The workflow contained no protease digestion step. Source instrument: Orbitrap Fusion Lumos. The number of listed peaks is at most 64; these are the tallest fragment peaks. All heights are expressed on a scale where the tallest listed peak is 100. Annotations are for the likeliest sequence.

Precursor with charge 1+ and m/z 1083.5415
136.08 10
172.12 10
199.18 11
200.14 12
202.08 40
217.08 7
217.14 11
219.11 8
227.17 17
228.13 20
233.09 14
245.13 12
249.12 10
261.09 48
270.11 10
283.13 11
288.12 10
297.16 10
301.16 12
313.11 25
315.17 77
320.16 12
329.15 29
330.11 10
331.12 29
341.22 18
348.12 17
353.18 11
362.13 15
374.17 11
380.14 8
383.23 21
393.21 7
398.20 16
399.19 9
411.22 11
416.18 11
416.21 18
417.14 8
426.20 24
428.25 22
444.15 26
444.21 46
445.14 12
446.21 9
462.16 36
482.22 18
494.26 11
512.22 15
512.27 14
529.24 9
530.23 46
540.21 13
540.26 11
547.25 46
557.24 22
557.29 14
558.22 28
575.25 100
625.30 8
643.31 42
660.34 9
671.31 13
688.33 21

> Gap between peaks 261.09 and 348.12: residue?
Peak-to-peak difference 87.03; matches serine (S), residue mass 87.03.

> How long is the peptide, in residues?
The peptide has 9 residues.

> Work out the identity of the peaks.
136.08 immonium Y, 233.09 a2, 261.09 b2, 283.13 y2, 297.16 int(SNL-H2O), 313.11 int(ESN-H2O), 315.17 int(SNL), 331.12 int(ESN), 341.22 int(NLI), 348.12 b3, 428.25 int(SNLI), 444.15 b4-H2O, 444.21 int(ESNL), 445.14 b4-NH3, 462.16 b4, 547.25 a5, 557.24 b5-H2O, 558.22 b5-NH3, 575.25 b5, 660.34 a6, 671.31 b6-NH3, 688.33 b6

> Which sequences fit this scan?
MESNLIITY
Est. probability: 99%

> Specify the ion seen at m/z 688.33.
The peak at m/z 688.33 comes from b6, that is, the first 6 residues (MESNLI), charge 1+.